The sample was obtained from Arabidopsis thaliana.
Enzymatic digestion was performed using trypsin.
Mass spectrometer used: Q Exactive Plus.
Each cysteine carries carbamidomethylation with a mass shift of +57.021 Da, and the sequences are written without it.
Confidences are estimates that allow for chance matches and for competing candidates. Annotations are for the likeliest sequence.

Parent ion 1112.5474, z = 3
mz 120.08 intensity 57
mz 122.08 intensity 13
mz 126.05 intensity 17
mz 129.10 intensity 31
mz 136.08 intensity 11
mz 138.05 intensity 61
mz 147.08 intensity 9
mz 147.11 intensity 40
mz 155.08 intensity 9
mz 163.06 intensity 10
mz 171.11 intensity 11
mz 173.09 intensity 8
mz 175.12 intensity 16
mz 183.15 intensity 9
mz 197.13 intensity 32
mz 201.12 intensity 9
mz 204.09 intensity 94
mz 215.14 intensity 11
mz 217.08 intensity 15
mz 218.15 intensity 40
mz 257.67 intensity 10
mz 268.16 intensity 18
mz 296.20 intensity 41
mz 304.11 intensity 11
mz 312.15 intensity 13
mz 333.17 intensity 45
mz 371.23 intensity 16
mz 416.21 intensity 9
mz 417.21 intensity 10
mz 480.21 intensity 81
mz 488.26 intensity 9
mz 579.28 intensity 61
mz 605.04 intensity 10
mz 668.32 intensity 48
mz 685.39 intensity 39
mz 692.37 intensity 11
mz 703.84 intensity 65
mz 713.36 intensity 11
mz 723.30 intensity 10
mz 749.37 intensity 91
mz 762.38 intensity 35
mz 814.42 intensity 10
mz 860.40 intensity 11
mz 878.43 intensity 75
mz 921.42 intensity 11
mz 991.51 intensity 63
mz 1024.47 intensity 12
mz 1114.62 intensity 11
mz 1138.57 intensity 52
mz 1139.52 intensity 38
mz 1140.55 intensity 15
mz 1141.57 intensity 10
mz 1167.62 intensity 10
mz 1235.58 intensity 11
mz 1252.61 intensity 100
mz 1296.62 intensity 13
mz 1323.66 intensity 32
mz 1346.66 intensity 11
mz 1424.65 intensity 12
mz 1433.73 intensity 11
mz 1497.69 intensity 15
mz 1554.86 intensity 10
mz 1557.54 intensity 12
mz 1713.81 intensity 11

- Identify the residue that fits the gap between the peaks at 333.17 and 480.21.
  The spacing comes out at 147.04. That corresponds to methionine (M) with oxidation, residue mass 147.04.

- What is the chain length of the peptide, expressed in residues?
  32 amino acid residues.

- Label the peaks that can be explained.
  - immonium F, 120.08
- y1-H2O, 129.10
- y1, 147.11
- internal GP, 155.08
- internal AV, 171.11
- internal TA, 173.09
- b2-H2O, 197.13
- y2-NH3, 201.12
- b2, 215.14
- internal SE, 217.08
- y2, 218.15
- b3-H2O, 296.20
- y3, 333.17
- b4, 371.23
- y4-CH4SO, 416.21
- y4, 480.21
- y5, 579.28
- y7-CH4SO, 685.39
- y6, 692.37
- y7, 749.37
- y8, 878.43
- y9, 991.51
- y10, 1138.57
- b11, 1139.52
- b12-NH3, 1235.58
- b12, 1252.61
- y12, 1323.66
- y14-CH4SO, 1433.73
- y16, 1713.81

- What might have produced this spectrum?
  LTVGPPEENSDITAVVSESSANFIEGLVM(+15.99)DAK
Confidence: 99%
Next best: none in contention

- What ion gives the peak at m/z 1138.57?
  m/z 1138.57, ion y10, the last 10 residues (FIEGLVMDAK), charge 1+.

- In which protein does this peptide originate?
  NADP-dependent glyceraldehyde-3-phosphate dehydrogenase (ALDH11A3, Q1WIQ6), residues 325 to 356 (shared; other genes: 2).